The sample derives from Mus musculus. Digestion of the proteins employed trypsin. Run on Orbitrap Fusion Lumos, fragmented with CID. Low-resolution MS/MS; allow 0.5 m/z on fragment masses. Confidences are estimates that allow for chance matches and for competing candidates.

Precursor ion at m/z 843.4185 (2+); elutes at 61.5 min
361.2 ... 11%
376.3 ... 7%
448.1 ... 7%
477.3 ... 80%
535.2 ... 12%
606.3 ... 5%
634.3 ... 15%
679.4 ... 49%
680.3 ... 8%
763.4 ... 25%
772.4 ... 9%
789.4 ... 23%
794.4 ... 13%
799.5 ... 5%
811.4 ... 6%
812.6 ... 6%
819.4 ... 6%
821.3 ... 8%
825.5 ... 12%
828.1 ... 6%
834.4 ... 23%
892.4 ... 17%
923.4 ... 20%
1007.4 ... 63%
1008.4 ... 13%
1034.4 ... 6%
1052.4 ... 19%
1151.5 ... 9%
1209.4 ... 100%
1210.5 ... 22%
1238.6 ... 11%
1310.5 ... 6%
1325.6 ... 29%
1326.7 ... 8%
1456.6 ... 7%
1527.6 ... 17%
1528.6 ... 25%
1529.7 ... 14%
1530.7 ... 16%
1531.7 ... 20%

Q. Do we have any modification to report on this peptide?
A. Yes, this peptide carries a TMT 6/10/11-plex tag on the N-terminus and a TMT 6/10/11-plex tag on K11.

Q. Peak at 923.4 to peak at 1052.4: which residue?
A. The gap amounts to 129.0; the matching residue is glutamate (E) at residue mass 129.0.

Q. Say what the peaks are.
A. 376.3 -> y1 +K(+229.16), 477.3 -> y2 +T, 679.4 -> y4 +SD, 794.4 -> y5 +D, 923.4 -> y6 +E, 1052.4 -> y7 +E, 1151.5 -> y8 +V, 1238.6 -> y9 +S, 1325.6 -> y10 +S, 361.2 -> b1 +(+229.16)-M, 448.1 -> b2 +S, 535.2 -> b3 +S, 634.3 -> b4 +V, 763.4 -> b5 +E, 892.4 -> b6 +E, 1007.4 -> b7 +D, 1209.4 -> b9 +SD, 1310.5 -> b10 +T, 1034.4 -> y7-H2O, 606.3 -> a4, 834.4 -> prec-H2O 2+, 680.3 -> y4 iso1, 1008.4 -> b7 iso1, 1210.5 -> b9 iso1, 1326.7 -> y10 iso1

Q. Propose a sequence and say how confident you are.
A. (+229.16)-MSSVEEDSDTK(+229.16) (prob. 0.99)

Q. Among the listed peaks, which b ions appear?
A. b1, b2, b3, b4, b5, b6, b7, b9 and b10.